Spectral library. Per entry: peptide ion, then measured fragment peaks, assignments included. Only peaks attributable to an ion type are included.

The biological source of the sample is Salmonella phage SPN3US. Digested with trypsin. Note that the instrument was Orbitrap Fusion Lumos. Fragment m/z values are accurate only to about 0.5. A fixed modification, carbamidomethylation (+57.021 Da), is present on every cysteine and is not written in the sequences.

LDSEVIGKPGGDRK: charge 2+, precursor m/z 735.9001
129.08 312 (y_1-H2O)
147.11 122 (y_1)
201.10 114 (a_2)
229.17 348 (b_2)
303.25 216 (y_2)
316.20 373 (b_3)
427.15 200 (b_4-H2O)
445.14 416 (b_4)
516.20 198 (a_5)
526.24 146 (b_5-H2O)
544.28 268 (b_5)
611.30 104 (y_6-H2O)
612.28 120 (y_6-NH3)
629.28 999 (y_6)
797.44 109 (y_8-NH3)
814.33 882 (y_8)
815.40 107 (y_8 iso1)
927.50 538 (y_9)
Probability correct: 0.99

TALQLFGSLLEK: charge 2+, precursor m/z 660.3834
120.10 495 (Imm-F)
129.19 370 (y_1-H2O)
145.13 579 (a_2)
147.17 287 (y_1)
173.13 999 (b_2)
258.16 190 (a_3 or y_2-H2O)
268.28 195 (b_3-H2O)
276.20 200 (y_2)
286.18 375 (b_3)
389.27 304 (y_3)
397.32 233 (b_4-NH3 or y_7++)
414.27 257 (b_4)
502.36 190 (y_4)
509.35 352 (b_5-H2O)
527.37 144 (b_5)
628.37 147 (y_6-H2O)
646.42 479 (y_6)
793.46 640 (y_7)
906.52 420 (y_8)
1017.61 178 (y_9-NH3)
Probability correct: 0.99

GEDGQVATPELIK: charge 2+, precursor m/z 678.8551
129.05 136 (y_1-H2O)
147.04 250 (y_1)
159.07 350 (a_2)
169.08 59 (b_2-H2O)
187.05 461 (b_2)
260.14 138 (y_2)
302.06 216 (b_3)
359.14 95 (b_4)
373.26 287 (y_3)
469.23 95 (b_5-H2O)
470.22 106 (b_5-NH3)
487.29 88 (b_5)
502.29 76 (y_4)
568.08 68 (b_6-H2O)
581.36 74 (y_5-H2O)
599.38 939 (y_5)
600.30 92 (y_5 iso1)
700.50 519 (y_6)
753.49 213 (y_7-H2O)
771.38 999 (y_7)
870.51 642 (y_8)
871.50 67 (y_8 iso1)
981.53 69 (y_9-NH3)
1055.59 105 (y_10)
1170.54 62 (y_11)
Probability correct: 0.99

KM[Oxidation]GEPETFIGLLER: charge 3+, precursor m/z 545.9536
120.16 524 (Imm-F)
157.17 80 (y_1-H2O)
175.19 219 (y_1)
304.22 99 (y_2)
386.30 100 (b_7-H2O++)
400.27 77 (y_3-NH3)
417.27 196 (y_3)
462.23 111 (b_4)
530.34 155 (y_4)
587.36 999 (y_5)
588.27 143 (y_5 iso1)
688.24 123 (b_6)
700.45 382 (y_6)
771.39 173 (b_7-H2O)
789.37 199 (b_7)
847.47 99 (y_7)
936.39 218 (b_8)
Probability correct: 0.99

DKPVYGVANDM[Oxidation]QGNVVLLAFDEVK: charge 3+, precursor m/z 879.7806
120.16 507 (Imm-F)
129.07 791 (y_1-H2O)
136.06 577 (Imm-Y)
147.12 470 (y_1)
244.17 811 (b_2)
357.17 259 (y_3-H2O)
440.29 295 (b_4)
490.27 273 (y_4)
603.33 314 (b_5)
637.35 385 (y_5)
660.23 306 (b_6)
708.32 771 (y_6)
716.54 421 (y_13++)
731.34 299 (a_7)
753.43 263 (b_14++)
759.43 498 (b_7)
760.37 259 (b_7 iso1)
803.07 364 (b_15++)
821.44 849 (y_7)
934.53 999 (y_8)
935.51 442 (y_8 iso1)
1033.57 771 (y_9)
1034.52 425 (y_9 iso1)
Probability correct: 0.99